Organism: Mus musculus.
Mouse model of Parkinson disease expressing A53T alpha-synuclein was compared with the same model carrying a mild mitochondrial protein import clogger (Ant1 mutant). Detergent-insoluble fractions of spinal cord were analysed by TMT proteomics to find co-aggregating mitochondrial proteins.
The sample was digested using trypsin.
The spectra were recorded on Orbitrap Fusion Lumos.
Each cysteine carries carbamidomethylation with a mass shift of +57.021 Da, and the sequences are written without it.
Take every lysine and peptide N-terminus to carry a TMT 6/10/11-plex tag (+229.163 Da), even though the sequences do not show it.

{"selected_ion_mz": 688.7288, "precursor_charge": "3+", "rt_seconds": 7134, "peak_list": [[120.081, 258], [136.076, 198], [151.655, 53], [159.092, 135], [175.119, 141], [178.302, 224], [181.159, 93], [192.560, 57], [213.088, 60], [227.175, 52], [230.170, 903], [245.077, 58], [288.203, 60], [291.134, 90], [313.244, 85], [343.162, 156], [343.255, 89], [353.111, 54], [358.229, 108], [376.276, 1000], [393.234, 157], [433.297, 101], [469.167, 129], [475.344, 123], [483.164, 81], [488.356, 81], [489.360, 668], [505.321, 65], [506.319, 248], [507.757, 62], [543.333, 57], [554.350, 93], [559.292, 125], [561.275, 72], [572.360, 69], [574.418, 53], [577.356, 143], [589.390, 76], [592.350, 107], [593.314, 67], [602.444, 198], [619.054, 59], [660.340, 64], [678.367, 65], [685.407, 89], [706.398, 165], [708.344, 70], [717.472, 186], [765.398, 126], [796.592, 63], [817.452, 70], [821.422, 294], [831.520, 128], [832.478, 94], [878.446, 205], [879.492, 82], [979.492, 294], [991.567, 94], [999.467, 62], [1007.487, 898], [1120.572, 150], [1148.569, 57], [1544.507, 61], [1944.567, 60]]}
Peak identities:
y1 +K	376.276
y2 +L	489.360
y3 +I	602.444
y4 +D	717.472
y5 +N	831.520
b1 +Y	393.234
b2 +I	506.319
b3 +A	577.356
b4 +E	706.398
b5 +D	821.422
b6 +G	878.446
b7 +E	1007.487
b8 +I	1120.572
a7	979.492
int II	227.175
int ED	245.077
int IND	343.162
immonium Y	136.076
intact tag	230.170
Best hit: YIAEDGEIINDILK
Confidence: very high
Mods: only the fixed ones
Theoretical neutral mass: 2063.1556 Da
Precursor error: +4.3 ppm
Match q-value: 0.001
Taxon: Mus musculus
Observed mass: 2063.165 Da